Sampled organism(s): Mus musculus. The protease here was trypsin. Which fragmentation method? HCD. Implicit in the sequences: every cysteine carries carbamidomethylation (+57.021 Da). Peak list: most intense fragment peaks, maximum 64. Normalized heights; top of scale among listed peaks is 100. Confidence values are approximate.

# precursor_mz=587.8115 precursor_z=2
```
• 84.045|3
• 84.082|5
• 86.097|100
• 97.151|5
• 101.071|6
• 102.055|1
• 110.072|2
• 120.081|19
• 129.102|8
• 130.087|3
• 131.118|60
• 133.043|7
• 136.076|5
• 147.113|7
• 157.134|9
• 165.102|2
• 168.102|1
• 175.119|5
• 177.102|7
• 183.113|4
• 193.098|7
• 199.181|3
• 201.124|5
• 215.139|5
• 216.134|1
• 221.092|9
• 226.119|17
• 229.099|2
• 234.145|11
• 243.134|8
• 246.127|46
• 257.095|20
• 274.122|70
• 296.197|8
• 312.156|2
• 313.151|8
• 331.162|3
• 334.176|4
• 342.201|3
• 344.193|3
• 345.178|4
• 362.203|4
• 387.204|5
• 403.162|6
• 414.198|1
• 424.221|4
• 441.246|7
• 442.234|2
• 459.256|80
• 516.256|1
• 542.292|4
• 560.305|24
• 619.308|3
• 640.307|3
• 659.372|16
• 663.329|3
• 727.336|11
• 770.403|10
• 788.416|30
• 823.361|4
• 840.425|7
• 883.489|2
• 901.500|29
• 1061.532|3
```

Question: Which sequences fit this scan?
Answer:
1. LCIEVTPQSK: very strong, 99%

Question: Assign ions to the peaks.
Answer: y1 +K (147.113) | y2 +S (234.145) | y3 +Q (362.203) | y4 +P (459.256) | y5 +T (560.305) | y6 +V (659.372) | y7 +E (788.416) | y8 +I (901.500) | y9 +C (1061.532) | b2 +LC (274.122) | b3 +I (387.204) | y1-H2O (129.102) | y1-NH3 (130.087) | y2-H2O (216.134) | y3-H2O (344.193) | y3-NH3 (345.178) | y4-H2O (441.246) | y4-NH3 (442.234) | y5-H2O (542.292) | y7-H2O (770.403) | y8-H2O (883.489) | a2 (246.127) | internal-VT-H2O (183.113) | internal-VT (201.124) | internal-IE-CO (215.139) | internal-PQ (226.119) | internal-IE (243.134) | internal-PQS (313.151) | internal-IEV (342.201) | internal-CIE (403.162) | internal-TPQS (414.198) | immonium E-H2O (84.045) | immonium K-NH3 (84.082) | immonium L/I (86.097) | immonium Q (101.071) | immonium E (102.055) | immonium C(cam) (133.043)

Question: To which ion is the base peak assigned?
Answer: m/z: 86.097 | Ion: immonium L/I | Description: the immonium ion of leucine or isoleucine